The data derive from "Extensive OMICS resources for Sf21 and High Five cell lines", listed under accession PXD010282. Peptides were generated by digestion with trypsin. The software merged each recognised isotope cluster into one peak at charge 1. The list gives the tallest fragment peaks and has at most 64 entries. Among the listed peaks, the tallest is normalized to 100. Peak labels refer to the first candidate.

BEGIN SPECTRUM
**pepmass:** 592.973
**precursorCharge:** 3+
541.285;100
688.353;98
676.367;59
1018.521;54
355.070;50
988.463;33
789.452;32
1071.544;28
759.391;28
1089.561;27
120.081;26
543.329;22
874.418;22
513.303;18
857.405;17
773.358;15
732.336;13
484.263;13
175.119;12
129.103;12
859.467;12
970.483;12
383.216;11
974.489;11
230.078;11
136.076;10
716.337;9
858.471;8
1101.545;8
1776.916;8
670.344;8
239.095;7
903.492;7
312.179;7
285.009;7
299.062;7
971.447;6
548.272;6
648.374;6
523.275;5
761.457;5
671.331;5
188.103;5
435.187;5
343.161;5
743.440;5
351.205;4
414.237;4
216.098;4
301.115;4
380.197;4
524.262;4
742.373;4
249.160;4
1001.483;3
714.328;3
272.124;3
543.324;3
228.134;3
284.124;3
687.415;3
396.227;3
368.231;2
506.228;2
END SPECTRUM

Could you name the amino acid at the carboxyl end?
The residue is arginine (R).

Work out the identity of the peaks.
y(5) (541.285) | y(6) (688.353) | b(6) (676.367) | b(9) (1018.521) | y(9) (988.463) | b(7) (789.452) | b(10)-H2O (1071.544) | y(7) (759.391) | b(10) (1089.561) | Imm-F (120.081) | y(8) (874.418) | b(5) (513.303) | y(4) (484.263) | y(1) (175.119) | y(3) (383.216) | internal-ND (230.078) | Imm-Y (136.076) | y(10) (1101.545) | parent (1776.916) | y(6)-H2O (670.344) | b(8) (903.492) | y(2) (312.179) | a(6) (648.374) | y(5)-H2O (523.275) | a(7) (761.457) | y(6)-NH3 (671.331) | internal-GDVY (435.187) | internal-IND (343.161) | b(4) (414.237) | internal-NDA (301.115) | y(7)²⁺ (380.197) | y(5)-NH3 (524.262) | internal-GDV (272.124) | internal-IN (228.134) | b(4)-H2O (396.227) | internal-YIND (506.228)

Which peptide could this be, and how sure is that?
KLGDVYINDAFGTAHR (99%)